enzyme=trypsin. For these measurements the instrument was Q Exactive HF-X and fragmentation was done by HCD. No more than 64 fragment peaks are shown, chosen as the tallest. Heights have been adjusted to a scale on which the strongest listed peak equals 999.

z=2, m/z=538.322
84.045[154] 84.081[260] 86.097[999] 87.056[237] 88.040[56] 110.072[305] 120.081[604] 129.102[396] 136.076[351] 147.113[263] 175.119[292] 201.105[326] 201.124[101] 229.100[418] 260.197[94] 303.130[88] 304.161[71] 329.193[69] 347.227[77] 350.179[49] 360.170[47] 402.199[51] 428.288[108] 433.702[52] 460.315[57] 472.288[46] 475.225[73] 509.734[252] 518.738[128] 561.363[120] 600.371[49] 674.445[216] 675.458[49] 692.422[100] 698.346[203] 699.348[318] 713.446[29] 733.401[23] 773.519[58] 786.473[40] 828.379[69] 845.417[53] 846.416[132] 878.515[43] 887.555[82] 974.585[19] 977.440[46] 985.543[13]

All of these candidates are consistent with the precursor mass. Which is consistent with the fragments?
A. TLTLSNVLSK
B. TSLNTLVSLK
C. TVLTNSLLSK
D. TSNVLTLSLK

D - TSNVLTLSLK. Per candidate, the matched b and y ions number 3 for A, 5 for B, 5 for C and 11 for D.

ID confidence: 99%
Annotation: immonium K-NH3 = 84.081; immonium L/I = 86.097; immonium N = 87.056; y1-H2O = 129.102; y1 = 147.113; y2 = 260.197; b3 = 303.130; y3 = 347.227; b4 = 402.199; y4 = 460.315; y5 = 561.363; y6 = 674.445; y7 = 773.519; y8 = 887.555; y9 = 974.585